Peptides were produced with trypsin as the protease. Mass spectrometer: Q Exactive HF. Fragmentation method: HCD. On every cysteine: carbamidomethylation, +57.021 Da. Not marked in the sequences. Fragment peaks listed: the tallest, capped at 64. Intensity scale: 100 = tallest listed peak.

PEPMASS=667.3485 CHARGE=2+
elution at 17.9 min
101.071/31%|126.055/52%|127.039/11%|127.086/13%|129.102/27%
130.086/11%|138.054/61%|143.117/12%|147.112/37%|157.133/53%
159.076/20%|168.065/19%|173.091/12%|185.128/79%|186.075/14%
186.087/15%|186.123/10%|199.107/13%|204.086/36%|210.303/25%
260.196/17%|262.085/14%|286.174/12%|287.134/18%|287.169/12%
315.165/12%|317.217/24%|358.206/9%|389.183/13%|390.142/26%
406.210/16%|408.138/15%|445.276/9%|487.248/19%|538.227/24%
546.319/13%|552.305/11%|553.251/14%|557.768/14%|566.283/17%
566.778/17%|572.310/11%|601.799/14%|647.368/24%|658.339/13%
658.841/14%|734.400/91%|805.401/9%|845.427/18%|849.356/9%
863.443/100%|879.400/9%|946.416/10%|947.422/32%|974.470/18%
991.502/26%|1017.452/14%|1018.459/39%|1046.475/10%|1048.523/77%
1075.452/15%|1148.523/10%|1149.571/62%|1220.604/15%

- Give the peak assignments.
  863.443,y8
734.400,y7
185.128,b2
1048.523,y10
1149.571,y11
157.133,a2
147.112,y1
101.071,immonium Q
129.102,y1-H2O
991.502,y9
647.368,y6
317.217,y3
159.076,TG internal
487.248,y9-H2O++
287.134,TGQ internal
974.470,y9-NH3
845.427,y8-H2O
566.778,y11-NH3++
566.283,y11-H2O++
260.196,y2
186.087,GQ internal
1220.604,y12
601.799,y12-H2O++
658.841,precursor-NH3++
546.319,y5
658.339,precursor-H2O++
286.174,b3
173.091,AT internal
130.086,y1-NH3
445.276,y4

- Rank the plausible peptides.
  LATGQESTTQGLK, confident, 99%

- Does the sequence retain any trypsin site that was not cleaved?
  It has none.

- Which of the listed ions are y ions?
  y1, y2, y3, y4, y5, y6, y7, y8, y9, y10, y11 and y12.